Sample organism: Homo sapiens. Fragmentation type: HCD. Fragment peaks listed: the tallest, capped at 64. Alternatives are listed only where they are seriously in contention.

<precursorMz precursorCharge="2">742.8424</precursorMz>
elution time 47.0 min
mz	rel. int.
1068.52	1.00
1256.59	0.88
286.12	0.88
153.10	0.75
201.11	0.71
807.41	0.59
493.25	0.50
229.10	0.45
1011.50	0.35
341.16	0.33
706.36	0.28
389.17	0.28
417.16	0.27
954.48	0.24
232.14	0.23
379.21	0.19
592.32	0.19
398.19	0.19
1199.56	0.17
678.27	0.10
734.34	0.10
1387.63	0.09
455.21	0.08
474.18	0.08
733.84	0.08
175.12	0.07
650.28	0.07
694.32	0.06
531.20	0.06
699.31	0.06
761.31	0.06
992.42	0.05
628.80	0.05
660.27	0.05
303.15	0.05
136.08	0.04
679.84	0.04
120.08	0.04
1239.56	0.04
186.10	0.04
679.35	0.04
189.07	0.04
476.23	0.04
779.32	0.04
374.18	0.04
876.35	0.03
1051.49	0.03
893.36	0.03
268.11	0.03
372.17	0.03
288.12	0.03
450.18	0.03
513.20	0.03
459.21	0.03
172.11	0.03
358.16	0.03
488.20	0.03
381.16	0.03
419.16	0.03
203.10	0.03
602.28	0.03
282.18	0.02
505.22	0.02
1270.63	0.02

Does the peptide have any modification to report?
No modifications to list.

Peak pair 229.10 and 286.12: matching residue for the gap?
Observed difference: 57.02. Matching residue: glycine (G). Residue mass: 57.02.

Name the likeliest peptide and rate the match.
PMGMGGFTNVNFGR (very high, 99%)

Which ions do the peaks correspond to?
120.08 Imm-F, 175.12 y(1), 189.07 MG internal, 201.11 a(2), 229.10 b(2), 232.14 y(2), 268.11 b(3)-H2O, 286.12 b(3), 379.21 y(3), 389.17 a(4), 417.16 b(4), 474.18 b(5), 493.25 y(4), 513.20 b(6)-H2O, 531.20 b(6), 592.32 y(5), 628.80 y(12)^2, 650.28 a(7), 660.27 b(7)-H2O, 678.27 b(7), 694.32 y(13)^2, 706.36 y(6), 733.84 parent-H2O^2, 734.34 parent-NH3^2, 761.31 b(8)-H2O, 779.32 b(8), 807.41 y(7), 893.36 b(9), 954.48 y(8), 992.42 b(10), 1011.50 y(9), 1051.49 y(10)-NH3, 1068.52 y(10), 1199.56 y(11), 1239.56 y(12)-NH3, 1256.59 y(12), 1387.63 y(13)

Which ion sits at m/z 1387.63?
The m/z 1387.63 peak is y(13), meaning the last 13 residues (MGMGGFTNVNFGR), charge 1+.

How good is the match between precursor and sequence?
Calc. m/z 742.8423, error +0.1 ppm.